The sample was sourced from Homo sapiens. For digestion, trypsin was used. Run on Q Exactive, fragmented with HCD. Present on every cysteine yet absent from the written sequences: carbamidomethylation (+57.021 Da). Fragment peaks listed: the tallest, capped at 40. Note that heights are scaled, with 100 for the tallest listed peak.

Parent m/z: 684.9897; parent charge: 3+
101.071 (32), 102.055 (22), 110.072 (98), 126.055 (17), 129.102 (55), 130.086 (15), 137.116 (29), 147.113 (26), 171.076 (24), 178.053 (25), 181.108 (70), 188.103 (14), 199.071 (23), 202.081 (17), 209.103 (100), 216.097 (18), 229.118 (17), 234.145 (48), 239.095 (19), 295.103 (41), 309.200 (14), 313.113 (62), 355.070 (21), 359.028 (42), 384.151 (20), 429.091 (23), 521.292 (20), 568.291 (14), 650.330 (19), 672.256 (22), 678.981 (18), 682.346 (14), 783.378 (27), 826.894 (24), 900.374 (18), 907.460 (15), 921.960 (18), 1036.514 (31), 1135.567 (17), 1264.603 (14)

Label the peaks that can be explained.
y1+ = 147.113 | y2+ = 234.145 | y5+ = 521.292 | y6+ = 650.330 | y8+ = 907.460 | y9+ = 1036.514 | y10+ = 1135.567 | y10++ = 568.291 | y11+ = 1264.603 | y12++ = 682.346 | y14++ = 783.378 | y15++ = 826.894 | b2+ = 216.097 | y1-H2O+ = 129.102 | y1-NH3+ = 130.086 | b2-NH3+ = 199.071 | b3-NH3+ = 313.113 | b4-NH3+ = 384.151 | b7-H2O+ = 672.256 | b9-H2O+ = 900.374 | a1+ = 101.071 | a2+ = 188.103 | precursor-H2O+++ = 678.981 | internal-SN = 202.081 | internal-VE = 229.118 | E immonium = 102.055

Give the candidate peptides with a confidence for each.
QSNASSDVEVEEKETSVSK
Confidence in the match: 99%

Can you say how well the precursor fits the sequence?
With a calculated m/z of 684.9904, the error comes to -1.1 ppm.

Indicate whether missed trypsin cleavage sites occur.
The peptide has 1, after K13.

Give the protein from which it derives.
PC4 and SFRS1-interacting protein (PSIP1, O75475), residues 101 to 119.